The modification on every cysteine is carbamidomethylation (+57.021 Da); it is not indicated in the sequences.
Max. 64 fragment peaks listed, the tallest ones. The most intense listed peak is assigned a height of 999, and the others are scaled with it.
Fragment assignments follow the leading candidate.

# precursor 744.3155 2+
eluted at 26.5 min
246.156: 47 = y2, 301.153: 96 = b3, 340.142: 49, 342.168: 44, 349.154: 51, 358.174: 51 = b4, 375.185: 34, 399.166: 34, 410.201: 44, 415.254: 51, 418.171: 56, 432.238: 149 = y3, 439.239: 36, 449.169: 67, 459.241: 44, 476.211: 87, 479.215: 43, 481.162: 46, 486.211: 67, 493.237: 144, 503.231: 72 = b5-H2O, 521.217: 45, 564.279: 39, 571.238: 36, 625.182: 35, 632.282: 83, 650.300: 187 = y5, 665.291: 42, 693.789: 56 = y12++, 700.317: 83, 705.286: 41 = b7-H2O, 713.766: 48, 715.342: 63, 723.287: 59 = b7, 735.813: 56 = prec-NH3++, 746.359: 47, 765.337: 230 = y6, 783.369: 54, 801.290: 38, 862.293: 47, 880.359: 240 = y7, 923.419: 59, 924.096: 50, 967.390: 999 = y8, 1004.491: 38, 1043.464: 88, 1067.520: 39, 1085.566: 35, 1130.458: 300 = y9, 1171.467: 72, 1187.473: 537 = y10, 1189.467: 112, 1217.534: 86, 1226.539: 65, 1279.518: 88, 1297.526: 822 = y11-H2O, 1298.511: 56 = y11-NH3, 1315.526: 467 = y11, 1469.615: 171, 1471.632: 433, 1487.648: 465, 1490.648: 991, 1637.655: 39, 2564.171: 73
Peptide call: TAQGYSDDSMWAR
Confidence in the match: 99%
Calculated monoisotopic mass: 1486.6147 Da
Precursor mass error: +1.2 ppm
Explained intensity: 50%
Cleavages seen: 10 of 12
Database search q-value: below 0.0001

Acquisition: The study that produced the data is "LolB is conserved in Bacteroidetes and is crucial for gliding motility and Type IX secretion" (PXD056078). Sample from Flavobacterium johnsoniae. Digestion enzyme: trypsin. Recorded on timsTOF Pro.